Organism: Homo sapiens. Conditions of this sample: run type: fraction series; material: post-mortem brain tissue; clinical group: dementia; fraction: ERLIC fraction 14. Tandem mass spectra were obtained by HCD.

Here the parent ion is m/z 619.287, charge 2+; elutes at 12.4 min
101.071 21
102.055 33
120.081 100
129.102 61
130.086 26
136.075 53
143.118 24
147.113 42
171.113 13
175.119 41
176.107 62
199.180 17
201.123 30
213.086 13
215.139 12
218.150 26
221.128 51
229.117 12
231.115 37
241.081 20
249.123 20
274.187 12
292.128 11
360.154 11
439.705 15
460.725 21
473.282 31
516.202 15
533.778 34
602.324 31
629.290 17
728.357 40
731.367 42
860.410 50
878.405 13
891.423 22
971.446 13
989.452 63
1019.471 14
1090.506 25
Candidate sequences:
1) FTEEEEAQVR, probability 0.99
Modifications: none
Elemental formula: C52H80N14O21
Calculated mass: 1236.5622 Da
Intensity explained: 49%
Cleavages seen: 8 of 9
Species: Homo sapiens
Stretches of unproven order: A7-Q8
Fragment matches:
Imm-F	120.08
y8	989.45
a2	221.13
y7	860.41
y6	731.37
y1	175.12
b2-H2O	231.12
Imm-E	102.06
y5	602.32
y4	473.28
y9	1090.51
Imm-Q	101.07
b2	249.12
y8-H2O	971.45
y2	274.19
b3-H2O	360.15